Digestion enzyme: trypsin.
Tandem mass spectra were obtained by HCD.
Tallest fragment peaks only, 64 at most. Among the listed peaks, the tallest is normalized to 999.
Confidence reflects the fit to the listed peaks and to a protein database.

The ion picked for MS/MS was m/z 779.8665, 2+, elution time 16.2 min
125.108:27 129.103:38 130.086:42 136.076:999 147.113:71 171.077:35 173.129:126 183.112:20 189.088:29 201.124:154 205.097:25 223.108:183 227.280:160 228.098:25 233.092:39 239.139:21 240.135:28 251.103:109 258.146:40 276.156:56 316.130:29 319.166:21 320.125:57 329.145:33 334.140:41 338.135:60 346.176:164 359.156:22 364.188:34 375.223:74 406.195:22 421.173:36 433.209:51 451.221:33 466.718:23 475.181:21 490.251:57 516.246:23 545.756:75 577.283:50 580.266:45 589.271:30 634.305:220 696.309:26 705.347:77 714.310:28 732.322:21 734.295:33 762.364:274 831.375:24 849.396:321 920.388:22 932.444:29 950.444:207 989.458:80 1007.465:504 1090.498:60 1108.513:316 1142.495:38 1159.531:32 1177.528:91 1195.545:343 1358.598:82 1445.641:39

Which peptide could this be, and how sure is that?
LSYSTGTSGAGSDVEK
Conf.: 99%
Alternative assignments: none close

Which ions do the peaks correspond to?
129.10 y1-18
130.09 y1-17
136.08 imm. Y
147.11 y1
171.08 int ST-18
173.13 a2
183.11 b2-18
189.09 int ST
201.12 b2
223.11 int SY-28
233.09 int SY-18
251.10 int SY
258.15 y2-18
276.16 y2
320.13 int SYS-18
338.14 int SYS
346.18 b3-18
359.16 int GSDV
364.19 b3
375.22 y3
433.21 b4-18
451.22 b4
466.72 y10-18^2
490.25 y4
545.76 y12-18^2
577.28 y5
589.27 y13-18^2
634.31 y6
705.35 y7
762.36 y8
849.40 y9
950.44 y10
989.46 y11-18
1007.47 y11
1090.50 y12-18
1108.51 y12
1177.53 y13-18
1195.55 y13
1358.60 y14
1445.64 y15

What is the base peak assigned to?
m/z 136.076 = imm. Y; the immonium ion of tyrosine.

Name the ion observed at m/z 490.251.
m/z 490.251 is labelled y4, which refers to the last 4 residues (DVEK), charge 1+.